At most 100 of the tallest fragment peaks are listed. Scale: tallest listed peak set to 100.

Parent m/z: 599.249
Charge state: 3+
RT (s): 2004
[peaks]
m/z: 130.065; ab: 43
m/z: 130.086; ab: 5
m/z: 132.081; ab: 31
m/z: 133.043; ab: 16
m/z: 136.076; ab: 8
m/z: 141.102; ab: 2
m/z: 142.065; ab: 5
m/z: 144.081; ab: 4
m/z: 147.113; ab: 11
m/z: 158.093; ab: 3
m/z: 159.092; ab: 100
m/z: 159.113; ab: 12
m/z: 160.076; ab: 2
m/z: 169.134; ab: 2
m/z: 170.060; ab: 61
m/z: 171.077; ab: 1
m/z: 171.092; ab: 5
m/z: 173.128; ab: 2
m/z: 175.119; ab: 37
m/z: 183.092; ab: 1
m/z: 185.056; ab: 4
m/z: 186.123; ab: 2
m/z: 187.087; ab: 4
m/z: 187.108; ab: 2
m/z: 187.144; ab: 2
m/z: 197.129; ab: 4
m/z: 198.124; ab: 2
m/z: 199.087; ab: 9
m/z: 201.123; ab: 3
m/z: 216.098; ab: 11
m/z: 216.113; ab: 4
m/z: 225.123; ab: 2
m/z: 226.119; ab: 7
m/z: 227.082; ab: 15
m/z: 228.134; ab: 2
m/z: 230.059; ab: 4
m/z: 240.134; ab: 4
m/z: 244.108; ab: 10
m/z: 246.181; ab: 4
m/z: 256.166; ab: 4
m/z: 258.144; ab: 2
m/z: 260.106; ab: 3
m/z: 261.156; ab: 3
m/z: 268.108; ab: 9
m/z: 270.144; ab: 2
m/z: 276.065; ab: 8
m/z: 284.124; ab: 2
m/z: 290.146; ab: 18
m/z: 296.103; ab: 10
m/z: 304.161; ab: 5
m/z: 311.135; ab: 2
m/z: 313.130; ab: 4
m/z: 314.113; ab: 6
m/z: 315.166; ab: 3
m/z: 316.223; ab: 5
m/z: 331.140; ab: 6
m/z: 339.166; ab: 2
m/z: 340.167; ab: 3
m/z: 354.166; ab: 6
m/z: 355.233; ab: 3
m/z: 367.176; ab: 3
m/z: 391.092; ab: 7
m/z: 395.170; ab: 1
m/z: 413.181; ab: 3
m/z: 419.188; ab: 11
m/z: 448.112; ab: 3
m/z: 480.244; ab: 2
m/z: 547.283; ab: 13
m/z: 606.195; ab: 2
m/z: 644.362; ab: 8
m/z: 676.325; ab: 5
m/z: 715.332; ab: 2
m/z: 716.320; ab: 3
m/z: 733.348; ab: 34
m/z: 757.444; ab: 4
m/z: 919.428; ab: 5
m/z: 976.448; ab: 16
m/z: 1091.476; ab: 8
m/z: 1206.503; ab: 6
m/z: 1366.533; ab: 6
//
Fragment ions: 159.092 (Imm-W), 175.119 (y1), 733.348 (y6), 290.146 (y2), 133.043 (Imm-C(cam)), 976.448 (y8), 547.283 (y4), 159.113 (internal-SV-CO), 419.188 (y3), 244.108 (b2), 276.065 (internal-C[Carbamidomethyl]D), 1091.476 (y9), 391.092 (internal-C[Carbamidomethyl]DD), 331.140 (b3), 1206.503 (y10), 1366.533 (y11), 919.428 (y7), 676.325 (y5), 240.134 (internal-EK-H2O), 313.130 (b3-H2O), 216.113 (a2), 448.112 (internal-C[Carbamidomethyl]DDG), 315.166 (internal-GEK), 260.106 (internal-VC[Carbamidomethyl]), 158.093 (y1-NH3), 367.176 (y6 2+), 716.320 (y6-NH3), 258.144 (internal-EK), 187.108 (internal-SV), 715.332 (y6-H2O)
Proposed peptides:
* WGSVC[Carbamidomethyl]DDGWGEKEDR	99%
Modifications: carbamidomethylation on C5
Formula: C75H106N22O28S
Bond coverage: 13 of 14
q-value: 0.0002
Protein's organism: Equus caballus
Observed mass: 1794.725 Da

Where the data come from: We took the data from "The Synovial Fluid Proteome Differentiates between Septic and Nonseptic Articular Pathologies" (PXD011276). Source species: Equus caballus. Sample details: material: synovial fluid; health: osteoarthritis; extract: ProteoMiner low-abundance protein enrichment, on-bead tryptic digest. The peptides result from digestion with trypsin. Analysis was carried out on Q Exactive.